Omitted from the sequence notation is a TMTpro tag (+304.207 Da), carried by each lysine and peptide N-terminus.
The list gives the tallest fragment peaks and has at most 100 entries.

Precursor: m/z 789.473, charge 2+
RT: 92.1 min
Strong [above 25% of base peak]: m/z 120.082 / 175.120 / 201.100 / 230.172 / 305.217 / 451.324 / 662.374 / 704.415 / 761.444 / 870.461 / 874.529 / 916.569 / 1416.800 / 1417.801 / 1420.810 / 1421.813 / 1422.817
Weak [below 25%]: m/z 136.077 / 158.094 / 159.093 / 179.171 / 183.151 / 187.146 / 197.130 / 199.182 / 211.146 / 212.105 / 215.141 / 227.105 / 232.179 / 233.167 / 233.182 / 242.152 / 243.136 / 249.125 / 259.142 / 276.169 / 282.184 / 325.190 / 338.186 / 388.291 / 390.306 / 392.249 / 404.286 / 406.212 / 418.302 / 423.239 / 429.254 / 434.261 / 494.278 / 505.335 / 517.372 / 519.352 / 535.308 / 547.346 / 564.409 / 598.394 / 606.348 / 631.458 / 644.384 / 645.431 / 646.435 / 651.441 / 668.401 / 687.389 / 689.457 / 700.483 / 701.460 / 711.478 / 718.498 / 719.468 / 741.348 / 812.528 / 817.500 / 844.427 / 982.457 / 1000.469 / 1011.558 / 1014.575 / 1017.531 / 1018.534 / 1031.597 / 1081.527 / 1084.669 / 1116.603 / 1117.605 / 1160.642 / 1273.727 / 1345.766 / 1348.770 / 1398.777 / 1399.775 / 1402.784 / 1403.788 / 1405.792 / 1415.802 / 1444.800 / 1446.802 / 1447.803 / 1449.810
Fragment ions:
175.120  y1
276.169  y2
423.239  y3
494.278  y4
704.415  y6
817.500  y7
916.569  y8
1031.597  y9
1160.642  y10
418.302  b1
547.346  b2
662.374  b3
761.444  b4
874.529  b5
1084.669  b7
158.094  y1-NH3
259.142  y2-NH3
406.212  y3-NH3
687.389  y6-NH3
1014.575  y9-NH3
390.306  a1
519.352  a2
282.184  int PLA
429.254  int PLAF
120.082  immonium F
305.217  tag ion
Call: LEDVLPLAFTR (confidence 0.99)
Mods: only the fixed ones; Molecular formula: C67[13C]7H121N15[15N]2O20; Calculated mass: 1576.9149 Da; Protein match: Heterochromatin protein 1-binding protein 3 (Hp1bp3, Q3TEA8); Location: 259-269

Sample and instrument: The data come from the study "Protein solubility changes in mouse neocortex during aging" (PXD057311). Sample source (organism): Mus musculus. Recorded for this sample: run type: fraction series; material: neocortex; fraction: basic pH fraction 20. The peptides come from proteins digested with trypsin. Precursors were fragmented using HCD; instrument: Orbitrap Exploris 480.